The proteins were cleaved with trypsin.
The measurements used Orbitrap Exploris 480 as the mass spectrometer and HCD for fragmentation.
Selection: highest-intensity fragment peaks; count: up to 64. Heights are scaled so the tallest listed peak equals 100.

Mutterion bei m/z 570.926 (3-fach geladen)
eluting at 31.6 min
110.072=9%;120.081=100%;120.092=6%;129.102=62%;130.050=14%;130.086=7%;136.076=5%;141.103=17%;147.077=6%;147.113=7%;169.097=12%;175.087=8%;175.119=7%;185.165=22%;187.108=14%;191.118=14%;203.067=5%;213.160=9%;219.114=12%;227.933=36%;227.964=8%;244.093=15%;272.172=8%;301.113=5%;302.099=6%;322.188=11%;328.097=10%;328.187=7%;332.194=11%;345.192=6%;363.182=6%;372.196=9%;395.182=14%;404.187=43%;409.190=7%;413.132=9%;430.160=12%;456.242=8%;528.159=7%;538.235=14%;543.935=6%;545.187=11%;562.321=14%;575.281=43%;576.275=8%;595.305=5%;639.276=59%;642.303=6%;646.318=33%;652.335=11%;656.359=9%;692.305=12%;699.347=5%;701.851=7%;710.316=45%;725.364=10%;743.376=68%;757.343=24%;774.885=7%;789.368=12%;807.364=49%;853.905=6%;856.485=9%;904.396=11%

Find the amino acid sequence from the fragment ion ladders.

With m/z 570.926 and charge 3+, the precursor has a neutral mass of 1709.756 Da.

y series, read from the C-terminus, beginning at water plus a proton (19.018):
y1 175.119: +156.101 = R
y3 409.190: +234.071 = possibly M(+15.99) + S (order not shown)
y4 538.235: +129.045 = E
y5 639.276: +101.041 = T
y6 710.316: +71.040 = A
y7 807.364: +97.048 = P
From the end of the y ladder to the whole peptide (MH+): 903.40 = an unassigned stretch

b ladder (N-terminus first), start = proton (1.007):
b2 213.160: +212.153 = possibly L/I + V (order not shown)
b3 328.187: +115.027 = D
b4 456.242: +128.055 = Q
b(n) 642.303: +186.061 = possibly W, or A + D, or E + G (order not shown)
b(n) 757.343: +115.040 = D
b(n) 904.396: +147.053 = F

These steps get as far as [gap 212.153]DQ[gap 186.061]DFPATE[gap 234.071]R, leaving the gaps open.

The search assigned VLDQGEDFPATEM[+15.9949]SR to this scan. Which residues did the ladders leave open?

212.153 = VL (calculated 212.152)
186.061 = GE (calculated 186.064)
234.071 = M[+15.9949]S (calculated 234.067)
The peptide's calculated mass is 1709.757 Da.

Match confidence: confident
Interpreted peaks: 175.12 y1, 409.19 y3, 538.24 y4, 639.28 y5, 710.32 y6, 807.36 y7, 404.19 y7^2, 692.31 y12^2, 213.16 b2, 328.19 b3, 456.24 b4, 642.30 b6, 757.34 b7, 904.40 b8, 575.28 y5-CH4SO, 646.32 y6-CH4SO, 789.37 y7-H2O, 395.18 y7-H2O^2, 185.17 a2, 141.10 internal-PA-CO, 169.10 internal-PA, 244.09 internal-DQ, 301.11 internal-DQG, 302.10 internal-GED, 430.16 internal-DQGE, 120.08 imm F